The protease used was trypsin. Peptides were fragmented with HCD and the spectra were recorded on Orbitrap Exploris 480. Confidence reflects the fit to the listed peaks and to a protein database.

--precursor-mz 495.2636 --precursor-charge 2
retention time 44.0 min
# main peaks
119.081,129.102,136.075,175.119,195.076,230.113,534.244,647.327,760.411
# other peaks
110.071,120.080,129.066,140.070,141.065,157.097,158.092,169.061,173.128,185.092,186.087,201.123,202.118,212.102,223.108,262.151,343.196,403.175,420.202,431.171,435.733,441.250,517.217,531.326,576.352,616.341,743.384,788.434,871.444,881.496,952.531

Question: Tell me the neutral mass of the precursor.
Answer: Result 988.513 Da; calc: (m/z − 1.00728) × 2.

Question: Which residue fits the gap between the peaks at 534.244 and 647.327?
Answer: The gap is 113.083, which matches leucine or isoleucine (L/I), residue mass 113.084.

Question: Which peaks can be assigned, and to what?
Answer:
y1 +R 175.12
y3 +NM 420.20
y4 +N 534.24
y5 +L 647.33
y6 +L 760.41
b2 +TQ 230.11
b3 +L 343.20
y1-NH3 158.09
y3-NH3 403.18
y4-NH3 517.22
y6-NH3 743.38
y7-NH3 871.44
b2-H2O 212.10
a2 202.12

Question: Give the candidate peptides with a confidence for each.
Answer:
* TQLLNNMR - 99%

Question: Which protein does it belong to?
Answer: Keratin, type I cytoskeletal 10 (KRT10, P13645, Homo sapiens), residues 315 to 322.

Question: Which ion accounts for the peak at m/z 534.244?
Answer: The signal at m/z 534.244 corresponds to y4, namely the last 4 residues (NNMR), charge 1+.

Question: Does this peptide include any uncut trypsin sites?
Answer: No missed cleavages.

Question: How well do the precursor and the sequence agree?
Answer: +0.3 ppm, based on a calculated m/z of 495.2635.